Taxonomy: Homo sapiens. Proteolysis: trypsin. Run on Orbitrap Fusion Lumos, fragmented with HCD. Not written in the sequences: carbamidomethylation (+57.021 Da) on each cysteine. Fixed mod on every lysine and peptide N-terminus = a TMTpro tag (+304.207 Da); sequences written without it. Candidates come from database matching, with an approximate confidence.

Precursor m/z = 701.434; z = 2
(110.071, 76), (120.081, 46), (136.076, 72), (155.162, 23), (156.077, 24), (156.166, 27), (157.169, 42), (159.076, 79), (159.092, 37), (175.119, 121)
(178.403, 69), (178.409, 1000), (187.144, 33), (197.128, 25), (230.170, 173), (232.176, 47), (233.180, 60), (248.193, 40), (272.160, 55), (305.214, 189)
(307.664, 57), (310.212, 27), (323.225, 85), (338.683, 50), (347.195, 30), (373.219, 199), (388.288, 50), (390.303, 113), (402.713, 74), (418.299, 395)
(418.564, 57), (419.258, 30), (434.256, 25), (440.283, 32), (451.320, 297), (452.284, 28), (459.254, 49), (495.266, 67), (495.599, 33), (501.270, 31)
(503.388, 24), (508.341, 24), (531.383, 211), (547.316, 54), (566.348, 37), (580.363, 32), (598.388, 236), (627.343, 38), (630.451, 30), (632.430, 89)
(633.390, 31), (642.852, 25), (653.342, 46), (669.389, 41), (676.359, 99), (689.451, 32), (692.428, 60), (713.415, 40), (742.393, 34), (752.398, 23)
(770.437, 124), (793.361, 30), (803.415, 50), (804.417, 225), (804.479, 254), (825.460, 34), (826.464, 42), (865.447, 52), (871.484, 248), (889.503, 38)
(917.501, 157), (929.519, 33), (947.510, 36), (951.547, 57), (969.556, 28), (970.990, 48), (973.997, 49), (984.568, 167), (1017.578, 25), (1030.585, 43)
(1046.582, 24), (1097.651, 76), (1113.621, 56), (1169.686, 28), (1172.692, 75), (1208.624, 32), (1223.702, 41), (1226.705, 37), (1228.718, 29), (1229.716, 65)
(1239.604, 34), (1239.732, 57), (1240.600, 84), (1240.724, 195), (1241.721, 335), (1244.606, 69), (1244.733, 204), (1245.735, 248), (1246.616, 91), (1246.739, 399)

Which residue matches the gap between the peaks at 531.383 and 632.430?
The residue mass of threonine (T) is 101.048, which matches the gap of 101.047.

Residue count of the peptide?
Residue count: 7.

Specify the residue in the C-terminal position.
The residue is lysine (K).

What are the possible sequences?
#1 LITGDFK (0.99)

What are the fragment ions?
120.081 -> imm. F, 272.160 -> int(ITG), 305.214 -> whole tag, 390.303 -> a1, 418.299 -> b1, 451.320 -> y1, 503.388 -> a2, 531.383 -> b2, 598.388 -> y2, 632.430 -> b3, 689.451 -> b4, 692.428 -> prec-H2O²⁺, 713.415 -> y3, 770.437 -> y4, 804.479 -> b5, 871.484 -> y5, 951.547 -> b6, 984.568 -> y6